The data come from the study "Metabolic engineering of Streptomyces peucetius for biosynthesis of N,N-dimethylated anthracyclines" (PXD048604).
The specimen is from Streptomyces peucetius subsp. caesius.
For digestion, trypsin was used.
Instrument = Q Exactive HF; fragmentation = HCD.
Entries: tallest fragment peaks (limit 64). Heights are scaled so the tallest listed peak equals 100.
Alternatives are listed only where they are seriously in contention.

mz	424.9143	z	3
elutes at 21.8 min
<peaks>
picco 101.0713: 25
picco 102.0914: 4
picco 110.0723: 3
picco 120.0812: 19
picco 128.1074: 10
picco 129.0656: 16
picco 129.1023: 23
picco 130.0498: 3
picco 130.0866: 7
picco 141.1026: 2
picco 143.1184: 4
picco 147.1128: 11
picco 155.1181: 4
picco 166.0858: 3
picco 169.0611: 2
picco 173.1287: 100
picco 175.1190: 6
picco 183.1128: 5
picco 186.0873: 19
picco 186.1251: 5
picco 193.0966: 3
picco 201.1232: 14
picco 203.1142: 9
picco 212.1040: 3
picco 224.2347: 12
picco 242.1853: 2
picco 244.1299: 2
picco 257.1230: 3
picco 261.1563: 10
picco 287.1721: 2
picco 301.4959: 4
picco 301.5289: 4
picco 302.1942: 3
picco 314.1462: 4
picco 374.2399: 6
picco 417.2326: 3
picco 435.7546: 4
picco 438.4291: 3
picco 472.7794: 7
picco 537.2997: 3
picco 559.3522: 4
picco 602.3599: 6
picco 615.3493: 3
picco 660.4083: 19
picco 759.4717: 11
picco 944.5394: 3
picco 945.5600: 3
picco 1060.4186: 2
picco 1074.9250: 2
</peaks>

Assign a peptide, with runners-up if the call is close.
- TVGAGQVTK[Carbamidomethyl]INK (90%)

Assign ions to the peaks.
  173.1287 a2+
  101.0713 Imm-Q
  129.1023 y1-H2O+
  186.0873 internal-GQ
  660.4083 y5+
  129.0656 internal-GA
  201.1232 b2+
  759.4717 y6+
  147.1128 y1+
  261.1563 y2+
  130.0866 y1-NH3+
  472.7794 y8++
  374.2399 y3+
  183.1128 b2-H2O+
  559.3522 y4+
  314.1462 internal-GAGQ
  435.7546 y7-NH3++
  257.1230 internal-AGQ
  244.1299 y2-NH3+
  287.1721 internal-TK[Carbamidomethyl]